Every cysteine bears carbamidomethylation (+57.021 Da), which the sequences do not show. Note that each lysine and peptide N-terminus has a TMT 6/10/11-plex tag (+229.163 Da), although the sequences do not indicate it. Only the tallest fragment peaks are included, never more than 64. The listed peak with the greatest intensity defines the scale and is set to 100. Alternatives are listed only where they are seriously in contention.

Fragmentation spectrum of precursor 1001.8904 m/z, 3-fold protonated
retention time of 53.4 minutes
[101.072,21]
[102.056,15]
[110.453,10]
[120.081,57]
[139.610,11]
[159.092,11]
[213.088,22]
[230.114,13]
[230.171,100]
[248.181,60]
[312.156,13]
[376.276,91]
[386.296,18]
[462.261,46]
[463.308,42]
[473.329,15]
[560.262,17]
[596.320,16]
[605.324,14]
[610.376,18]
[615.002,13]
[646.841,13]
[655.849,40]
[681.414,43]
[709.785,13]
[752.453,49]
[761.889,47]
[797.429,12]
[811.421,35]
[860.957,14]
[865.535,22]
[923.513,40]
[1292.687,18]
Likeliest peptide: GIHSAIDASQTPDVVFASILAAFSK [firm, 99%]
Modified residues: only the fixed ones | Elemental formula: C131[13C]8H221N31[15N]2O40 | Theoretical neutral mass: 3002.6483 Da | Protein's organism: Homo sapiens | Order not fixed by the main ion series: G1-D7, A8-Q10, P12-D13, F16-I19
Identified fragments:
m/z 101.072: imm. Q
m/z 120.081: imm. F
m/z 213.088: internal PD
m/z 230.114: internal QT
m/z 230.171: intact tag
m/z 312.156: internal PDV
m/z 376.276: y1
m/z 462.261: b7++
m/z 463.308: y2
m/z 596.320: b10-H2O++
m/z 605.324: b10++
m/z 610.376: y3
m/z 646.841: b11-H2O++
m/z 655.849: b11++
m/z 681.414: y4
m/z 752.453: y5
m/z 761.889: b13++
m/z 811.421: b14++
m/z 860.957: b15++
m/z 865.535: y6
m/z 923.513: b7
m/z 1292.687: b11-H2O

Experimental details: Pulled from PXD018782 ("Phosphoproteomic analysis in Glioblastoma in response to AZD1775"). The sample material stems from Homo sapiens. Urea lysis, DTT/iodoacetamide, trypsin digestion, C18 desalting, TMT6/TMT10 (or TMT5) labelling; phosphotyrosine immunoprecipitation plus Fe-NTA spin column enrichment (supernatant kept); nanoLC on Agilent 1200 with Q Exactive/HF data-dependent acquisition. Peptides were produced with trypsin as the protease. How were the ions fragmented? By HCD.